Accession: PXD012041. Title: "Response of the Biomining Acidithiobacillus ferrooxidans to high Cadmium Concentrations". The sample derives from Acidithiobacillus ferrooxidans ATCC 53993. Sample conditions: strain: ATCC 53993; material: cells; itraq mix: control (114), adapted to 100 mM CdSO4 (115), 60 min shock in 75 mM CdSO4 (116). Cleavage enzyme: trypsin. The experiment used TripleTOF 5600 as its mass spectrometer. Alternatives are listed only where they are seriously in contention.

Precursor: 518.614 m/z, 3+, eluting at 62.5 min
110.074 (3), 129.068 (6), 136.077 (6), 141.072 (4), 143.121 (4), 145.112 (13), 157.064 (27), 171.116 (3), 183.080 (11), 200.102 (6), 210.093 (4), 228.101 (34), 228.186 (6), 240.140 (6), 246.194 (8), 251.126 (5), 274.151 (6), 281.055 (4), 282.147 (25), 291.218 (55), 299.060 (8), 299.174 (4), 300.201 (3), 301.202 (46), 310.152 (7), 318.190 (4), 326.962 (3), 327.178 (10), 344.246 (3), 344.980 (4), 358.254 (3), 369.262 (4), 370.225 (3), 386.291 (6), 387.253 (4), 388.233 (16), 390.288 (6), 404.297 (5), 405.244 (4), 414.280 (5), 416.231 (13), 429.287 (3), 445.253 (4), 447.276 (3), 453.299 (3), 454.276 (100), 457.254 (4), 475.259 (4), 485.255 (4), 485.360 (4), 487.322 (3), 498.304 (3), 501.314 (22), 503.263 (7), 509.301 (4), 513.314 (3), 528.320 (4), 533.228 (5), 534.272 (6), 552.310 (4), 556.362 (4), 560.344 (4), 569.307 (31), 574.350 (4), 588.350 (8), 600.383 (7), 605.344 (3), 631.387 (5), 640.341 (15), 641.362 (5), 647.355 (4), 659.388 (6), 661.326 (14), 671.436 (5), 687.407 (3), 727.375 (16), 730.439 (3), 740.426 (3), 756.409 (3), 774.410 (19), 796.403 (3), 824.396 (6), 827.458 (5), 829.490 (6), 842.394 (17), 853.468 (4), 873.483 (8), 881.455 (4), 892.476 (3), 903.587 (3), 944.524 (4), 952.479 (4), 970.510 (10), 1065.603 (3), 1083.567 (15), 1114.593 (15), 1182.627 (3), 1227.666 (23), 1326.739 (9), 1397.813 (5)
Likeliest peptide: [Acetyl]-NAVLK[iTRAQ4plex]DSADYK[iTRAQ4plex]
Conf.: 99%
Lower-ranked matches: -
Molecular formula: C63[13C]6H112N16[15N]2O22
Calculated mass: 1552.8341 Da
Cleavages seen: 10 of 10
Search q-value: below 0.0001
Precursor neutral mass: 1552.820 Da
Labelled peaks:
y1 291.218
y2 454.276
y3 569.307
y4 640.341
y5 727.375
y6 842.394
y7 1114.593
y8 1227.666
y9 1326.739
y10 1397.813
b2 228.101
y6-H2O 824.396
y8-H2O(2+) 605.344
a1 129.068
a2 200.102
a3 299.174
internal K[iTRAQ4plex]DS-H2O 457.254
internal K[iTRAQ4plex]DS 475.259
internal LK[iTRAQ4plex]D 501.314
internal LK[iTRAQ4plex]DS 588.350
internal VLK[iTRAQ4plex]D 600.383
immonium Y 136.077